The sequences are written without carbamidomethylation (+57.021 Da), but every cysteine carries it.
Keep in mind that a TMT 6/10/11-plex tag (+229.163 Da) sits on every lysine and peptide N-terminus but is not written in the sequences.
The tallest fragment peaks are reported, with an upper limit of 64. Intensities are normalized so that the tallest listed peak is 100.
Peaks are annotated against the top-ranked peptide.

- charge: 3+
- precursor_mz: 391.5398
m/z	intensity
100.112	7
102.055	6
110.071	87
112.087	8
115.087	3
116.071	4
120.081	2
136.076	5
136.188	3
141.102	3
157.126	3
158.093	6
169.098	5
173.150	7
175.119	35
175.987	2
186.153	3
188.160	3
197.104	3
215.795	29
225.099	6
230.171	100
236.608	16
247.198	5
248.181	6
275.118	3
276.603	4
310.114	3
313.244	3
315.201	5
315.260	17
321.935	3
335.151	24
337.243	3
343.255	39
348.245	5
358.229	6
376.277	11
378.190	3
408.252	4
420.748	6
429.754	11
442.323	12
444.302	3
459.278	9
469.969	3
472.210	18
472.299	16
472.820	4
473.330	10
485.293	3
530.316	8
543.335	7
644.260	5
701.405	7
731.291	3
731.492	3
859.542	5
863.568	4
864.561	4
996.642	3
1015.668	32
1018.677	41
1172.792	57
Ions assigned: imm. H = 110.07; imm. R-NH3 = 112.09; y1-NH3 = 158.09; y1 = 175.12; whole tag = 230.17; y3++ = 236.61; int GDH = 310.11; a1 = 315.26; y2 = 335.15; b1 = 343.26; b2 = 442.32; y3 = 472.21; y5 = 644.26; b5 = 701.41; y6 = 731.29
ID: LVSGDHCR - 99%
Elemental formula: C45[13C]4H82N15[15N]O15S | Error: +0.4 ppm | Explained intensity: 50% | From protein: E3 ubiquitin-protein ligase CHFR (CHFR, Q96EP1) | Position in protein: 55-62 | Organism: Homo sapiens | Observed mass: 1171.598 Da

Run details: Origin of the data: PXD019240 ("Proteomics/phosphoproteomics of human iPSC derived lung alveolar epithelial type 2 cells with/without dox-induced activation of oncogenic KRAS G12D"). organism=Homo sapiens. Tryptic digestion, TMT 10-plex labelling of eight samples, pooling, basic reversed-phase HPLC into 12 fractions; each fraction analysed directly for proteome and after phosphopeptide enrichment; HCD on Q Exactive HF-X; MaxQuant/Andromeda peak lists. Experimental condition: strain: iPSC line with NKX2-1 GFP and SFTPC tdTomato reporters; material: iPSC-derived alveolar epithelial type 2 cells; genotype: doxycycline-inducible KRAS G12D in AAVS1; extract: whole proteome; tmt mix: doxycycline vs vehicle. The digesting enzyme was trypsin. Tandem mass spectra were obtained on Q Exactive HF-X. Charge deconvolution was applied to those fragments whose charge was readable.